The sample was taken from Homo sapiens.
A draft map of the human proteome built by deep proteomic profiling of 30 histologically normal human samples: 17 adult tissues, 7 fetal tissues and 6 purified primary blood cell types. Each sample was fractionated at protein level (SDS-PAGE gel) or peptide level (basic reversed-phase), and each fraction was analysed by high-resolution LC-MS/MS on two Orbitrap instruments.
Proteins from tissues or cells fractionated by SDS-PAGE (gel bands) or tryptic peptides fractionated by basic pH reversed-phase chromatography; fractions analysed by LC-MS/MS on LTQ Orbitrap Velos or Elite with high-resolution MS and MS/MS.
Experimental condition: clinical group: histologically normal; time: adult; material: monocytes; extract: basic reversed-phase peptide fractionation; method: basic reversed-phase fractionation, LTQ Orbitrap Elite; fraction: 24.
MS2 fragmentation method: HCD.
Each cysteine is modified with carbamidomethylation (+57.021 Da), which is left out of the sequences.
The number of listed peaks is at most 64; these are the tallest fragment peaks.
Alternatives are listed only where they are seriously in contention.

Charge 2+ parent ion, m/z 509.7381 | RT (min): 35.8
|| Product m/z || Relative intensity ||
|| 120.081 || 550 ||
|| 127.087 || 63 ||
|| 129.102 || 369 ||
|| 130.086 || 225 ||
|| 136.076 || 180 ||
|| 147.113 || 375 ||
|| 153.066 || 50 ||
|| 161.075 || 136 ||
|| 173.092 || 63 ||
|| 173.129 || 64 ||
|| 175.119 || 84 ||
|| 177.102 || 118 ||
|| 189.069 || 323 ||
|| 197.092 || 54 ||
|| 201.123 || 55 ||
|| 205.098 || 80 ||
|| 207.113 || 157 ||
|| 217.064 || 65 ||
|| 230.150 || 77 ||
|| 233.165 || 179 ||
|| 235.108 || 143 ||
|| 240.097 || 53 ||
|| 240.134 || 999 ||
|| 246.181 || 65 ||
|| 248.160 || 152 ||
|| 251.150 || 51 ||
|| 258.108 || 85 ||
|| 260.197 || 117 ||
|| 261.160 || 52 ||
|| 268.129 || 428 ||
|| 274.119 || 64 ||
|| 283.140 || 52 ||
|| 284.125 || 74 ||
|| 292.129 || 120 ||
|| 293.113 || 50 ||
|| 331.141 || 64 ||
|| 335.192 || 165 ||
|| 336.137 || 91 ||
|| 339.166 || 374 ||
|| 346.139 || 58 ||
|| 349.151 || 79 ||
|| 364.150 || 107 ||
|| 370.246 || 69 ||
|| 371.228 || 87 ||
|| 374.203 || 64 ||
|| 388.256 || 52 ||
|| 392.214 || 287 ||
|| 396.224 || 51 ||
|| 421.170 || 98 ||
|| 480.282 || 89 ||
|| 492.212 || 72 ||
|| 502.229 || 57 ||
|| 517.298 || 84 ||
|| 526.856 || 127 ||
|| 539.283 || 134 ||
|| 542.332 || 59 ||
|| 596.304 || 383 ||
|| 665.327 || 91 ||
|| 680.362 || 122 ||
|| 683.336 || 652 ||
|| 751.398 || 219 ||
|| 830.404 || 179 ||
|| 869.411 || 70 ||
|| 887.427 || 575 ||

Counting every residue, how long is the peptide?
Number of residues: 10.

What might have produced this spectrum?
1. MGFSGFGSTK [almost certain, 99%]

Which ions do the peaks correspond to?
immonium F 120.08 | y1-H2O 129.10 | y1-NH3 130.09 | y1 147.11 | a2 161.08 | int GF-CO 177.10 | b2 189.07 | int GF 205.10 | int FS-CO 207.11 | y2-H2O 230.15 | int FS 235.11 | y2 248.16 | int GFS-H2O 274.12 | int GFS 292.13 | y3 335.19 | b3 336.14 | int GFSG 349.15 | y4-H2O 374.20 | y4 392.21 | y5 539.28 | y6 596.30 | y7-H2O 665.33 | y7 683.34 | y8 830.40 | y9-H2O 869.41 | y9 887.43

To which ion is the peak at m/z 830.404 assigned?
The peak at m/z 830.404 comes from y8, that is, the last 8 residues (FSGFGSTK), charge 1+.